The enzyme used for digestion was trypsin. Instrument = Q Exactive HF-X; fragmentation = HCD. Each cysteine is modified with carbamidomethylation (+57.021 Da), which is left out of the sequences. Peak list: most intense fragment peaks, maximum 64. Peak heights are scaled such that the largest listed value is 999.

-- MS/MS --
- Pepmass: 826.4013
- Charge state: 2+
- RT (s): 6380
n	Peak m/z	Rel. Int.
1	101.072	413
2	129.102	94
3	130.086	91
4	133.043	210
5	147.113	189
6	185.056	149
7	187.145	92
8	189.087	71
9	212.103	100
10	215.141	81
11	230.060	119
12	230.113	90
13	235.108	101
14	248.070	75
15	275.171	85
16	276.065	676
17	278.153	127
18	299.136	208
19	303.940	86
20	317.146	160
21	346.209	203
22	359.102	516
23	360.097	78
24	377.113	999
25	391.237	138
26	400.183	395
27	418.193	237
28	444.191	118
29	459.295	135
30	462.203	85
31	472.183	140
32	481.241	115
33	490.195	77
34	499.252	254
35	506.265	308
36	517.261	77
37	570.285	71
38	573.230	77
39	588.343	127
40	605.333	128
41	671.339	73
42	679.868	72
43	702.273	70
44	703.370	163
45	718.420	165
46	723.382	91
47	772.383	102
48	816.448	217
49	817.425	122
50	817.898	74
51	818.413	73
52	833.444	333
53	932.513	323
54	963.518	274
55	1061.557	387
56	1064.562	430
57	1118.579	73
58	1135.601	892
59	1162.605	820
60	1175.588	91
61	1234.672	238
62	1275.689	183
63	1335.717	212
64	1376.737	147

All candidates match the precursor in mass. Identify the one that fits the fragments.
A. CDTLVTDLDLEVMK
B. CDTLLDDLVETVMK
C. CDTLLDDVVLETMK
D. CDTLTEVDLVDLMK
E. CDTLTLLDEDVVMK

D, CDTLTEVDLVDLMK. Matched b and y ions per candidate: 9 for A, 8 for B, 8 for C, 15 for D and 11 for E.

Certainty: almost certain
Identified fragments: 147.11 -> y1 | 278.15 -> y2 | 391.24 -> y3 | 506.27 -> y4 | 605.33 -> y5 | 718.42 -> y6 | 833.44 -> y7 | 932.51 -> y8 | 1061.56 -> y9 | 1162.61 -> y10 | 1275.69 -> y11 | 1376.74 -> y12 | 276.07 -> b2 | 377.11 -> b3 | 490.20 -> b4 | 129.10 -> y1-H2O | 130.09 -> y1-NH3 | 679.87 -> y12-H2O^2 | 359.10 -> b3-H2O | 472.18 -> b4-H2O | 573.23 -> b5-H2O | 702.27 -> b6-H2O | 133.04 -> a1 | 248.07 -> a2 | 462.20 -> a4 | 187.15 -> internal TL-CO | 215.14 -> internal TL
Likely co-fragmented peptide: TSQTVATFLDELAQK [z=2] - 189.09 -> b2 | 275.17 -> y2 | 317.15 -> b3 | 346.21 -> y3 | 418.19 -> b4 | 459.30 -> y4 | 517.26 -> b5 | 816.45 -> y7 | 963.52 -> y8 | 1064.56 -> y9 | 1135.60 -> y10 | 1234.67 -> y11 | 1335.72 -> y12